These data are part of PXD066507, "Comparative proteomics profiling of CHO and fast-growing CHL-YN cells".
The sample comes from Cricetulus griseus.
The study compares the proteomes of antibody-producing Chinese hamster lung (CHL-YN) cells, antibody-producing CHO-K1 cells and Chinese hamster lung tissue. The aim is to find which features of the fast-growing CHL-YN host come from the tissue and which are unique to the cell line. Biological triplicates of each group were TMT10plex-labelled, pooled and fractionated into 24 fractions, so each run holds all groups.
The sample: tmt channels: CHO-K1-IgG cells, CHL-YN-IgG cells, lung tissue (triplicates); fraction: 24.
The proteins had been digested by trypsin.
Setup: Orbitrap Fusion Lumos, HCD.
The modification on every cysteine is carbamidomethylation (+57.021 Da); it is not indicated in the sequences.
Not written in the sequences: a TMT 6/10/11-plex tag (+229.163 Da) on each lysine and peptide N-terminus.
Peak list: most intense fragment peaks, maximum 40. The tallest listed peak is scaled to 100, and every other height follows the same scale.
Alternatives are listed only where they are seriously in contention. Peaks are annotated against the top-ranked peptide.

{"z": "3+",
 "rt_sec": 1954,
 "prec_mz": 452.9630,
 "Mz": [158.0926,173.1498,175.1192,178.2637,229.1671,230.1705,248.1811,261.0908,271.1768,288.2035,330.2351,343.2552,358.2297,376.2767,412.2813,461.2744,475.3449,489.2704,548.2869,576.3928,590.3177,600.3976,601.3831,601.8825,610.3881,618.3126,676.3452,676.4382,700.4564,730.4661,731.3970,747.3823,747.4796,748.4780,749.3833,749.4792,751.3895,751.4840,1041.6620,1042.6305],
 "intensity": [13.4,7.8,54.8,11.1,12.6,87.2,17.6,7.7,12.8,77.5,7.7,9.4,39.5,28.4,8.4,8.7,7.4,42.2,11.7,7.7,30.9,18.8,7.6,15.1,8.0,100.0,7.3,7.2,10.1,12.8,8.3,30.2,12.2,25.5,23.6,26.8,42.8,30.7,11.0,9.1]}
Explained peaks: 376.2767 (y1), 475.3449 (y2), 576.3928 (y3), 730.4661 (y5), 343.2552 (b1), 610.3881 (b3-NH3), 230.1705 (tag ion)
Shortlist:
1. LQRPGTVK (confidence 90%)
PTMs: only the fixed ones
Theoretical neutral mass: 1355.8655 Da
Error: +1.3 ppm
Matched intensity: 18%
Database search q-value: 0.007
Neutral mass: 1355.867 Da
Order not shown by the fragments: Q2-R3, P4-G5